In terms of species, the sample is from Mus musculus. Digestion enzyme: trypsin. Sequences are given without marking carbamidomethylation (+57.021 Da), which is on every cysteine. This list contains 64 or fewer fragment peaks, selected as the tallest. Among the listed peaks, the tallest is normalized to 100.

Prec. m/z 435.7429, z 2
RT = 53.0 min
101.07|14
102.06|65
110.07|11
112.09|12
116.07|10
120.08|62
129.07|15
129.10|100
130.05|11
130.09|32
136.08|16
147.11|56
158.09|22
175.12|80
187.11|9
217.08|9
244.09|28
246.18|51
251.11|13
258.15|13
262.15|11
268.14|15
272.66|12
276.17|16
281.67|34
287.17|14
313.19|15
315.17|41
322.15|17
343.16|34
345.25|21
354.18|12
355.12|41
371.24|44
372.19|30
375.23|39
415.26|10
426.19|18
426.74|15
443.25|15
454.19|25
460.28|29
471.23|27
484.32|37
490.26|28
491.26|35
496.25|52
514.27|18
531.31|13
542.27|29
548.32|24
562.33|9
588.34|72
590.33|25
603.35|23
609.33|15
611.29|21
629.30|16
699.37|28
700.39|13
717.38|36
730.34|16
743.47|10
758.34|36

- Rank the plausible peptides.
  [Gln->pyro-Glu]-QRIDISR
Conf.: firm
Competing matches: none in contention

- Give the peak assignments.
  175.12 is y1+; 262.15 is y2+; 375.23 is y3+; 490.26 is y4+; 603.35 is y5+; 268.14 is b2+; 496.25 is b4+; 609.33 is b5+; 158.09 is y1-NH3+; 251.11 is b2-NH3+; 426.74 is prec-H2O++; 101.07 is imm(Q); 112.09 is imm(R-NH3)
Likely interfering peptide: FKASGVEGADVVK [z=3] - 147.11 is y1+; 246.18 is y2+; 276.17 is b2+; 345.25 is y3+; 460.28 is y4+; 491.26 is b5+; 531.31 is y5+; 588.34 is y6+; 590.33 is b6+; 717.38 is y7+